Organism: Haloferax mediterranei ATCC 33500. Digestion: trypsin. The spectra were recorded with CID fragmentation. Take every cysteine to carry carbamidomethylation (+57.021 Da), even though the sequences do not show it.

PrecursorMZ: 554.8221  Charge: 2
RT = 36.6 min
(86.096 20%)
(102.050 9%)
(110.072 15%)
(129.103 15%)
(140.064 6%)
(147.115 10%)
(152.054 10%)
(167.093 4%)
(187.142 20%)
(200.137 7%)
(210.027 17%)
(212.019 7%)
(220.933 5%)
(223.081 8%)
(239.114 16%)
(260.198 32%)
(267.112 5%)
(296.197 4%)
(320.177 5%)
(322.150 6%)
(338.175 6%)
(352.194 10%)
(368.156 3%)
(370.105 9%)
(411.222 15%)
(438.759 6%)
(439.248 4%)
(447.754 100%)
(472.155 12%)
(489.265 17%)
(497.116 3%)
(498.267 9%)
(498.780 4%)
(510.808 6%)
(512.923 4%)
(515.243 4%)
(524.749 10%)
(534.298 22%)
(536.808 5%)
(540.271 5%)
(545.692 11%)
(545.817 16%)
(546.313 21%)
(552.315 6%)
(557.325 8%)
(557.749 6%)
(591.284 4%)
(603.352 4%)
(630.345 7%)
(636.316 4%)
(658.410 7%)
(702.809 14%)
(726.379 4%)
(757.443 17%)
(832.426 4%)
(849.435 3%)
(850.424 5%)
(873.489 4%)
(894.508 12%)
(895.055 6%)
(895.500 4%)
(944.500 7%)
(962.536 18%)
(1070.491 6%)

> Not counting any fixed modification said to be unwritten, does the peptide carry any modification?
No, none to report.

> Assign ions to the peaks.
y1 +K: 147.115
y2 +L: 260.198
y5 +PAE: 557.325
y7 +TV: 757.443
y8 +H: 894.508
y8++: 447.754
b3 +ITH: 352.194
b5 +TV: 552.315
b8 +PAE: 849.435
b9 +L: 962.536
y1-H2O: 129.103
y8-H2O++: 438.759
y8-NH3++: 439.248
y9-H2O++: 489.265
b5-H2O: 534.298
a2: 187.142
prec-H2O++: 545.817
prec-NH3++: 546.313
TH internal: 239.114
PAEL internal: 411.222
L/I immonium: 86.096
H immonium: 110.072

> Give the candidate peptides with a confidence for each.
ITHTVPAELK
Probability correct: 95%

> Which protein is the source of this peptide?
Large ribosomal subunit protein uL3 (rplC, I3R7Q9), residues 144 to 153.

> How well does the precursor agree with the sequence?
The m/z calculates to 554.8217, so the error is +0.8 ppm.